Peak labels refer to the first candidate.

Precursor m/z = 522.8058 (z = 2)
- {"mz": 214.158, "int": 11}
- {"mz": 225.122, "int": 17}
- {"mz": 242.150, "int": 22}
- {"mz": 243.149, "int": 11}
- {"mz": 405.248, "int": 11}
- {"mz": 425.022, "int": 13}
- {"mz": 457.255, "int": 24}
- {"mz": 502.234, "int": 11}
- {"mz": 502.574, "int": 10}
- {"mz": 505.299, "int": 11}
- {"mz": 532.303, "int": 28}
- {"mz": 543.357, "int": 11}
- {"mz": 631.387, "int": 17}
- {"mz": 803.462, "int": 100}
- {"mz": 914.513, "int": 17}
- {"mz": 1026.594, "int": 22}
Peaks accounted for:
* 532.303 = y5
* 631.387 = y6
* 803.462 = y8
* 242.150 = b2
* 457.255 = y9-H2O²⁺
* 225.122 = b2-NH3
* 214.158 = a2
Shortlist:
1) IQTAVQSVAK	moderate, 80%
Observed mass: 1043.597 Da

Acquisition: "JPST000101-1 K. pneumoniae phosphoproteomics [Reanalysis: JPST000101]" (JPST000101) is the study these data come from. Source species: Klebsiella pneumoniae. The peptides result from digestion with trypsin. MS used: TripleTOF 5600.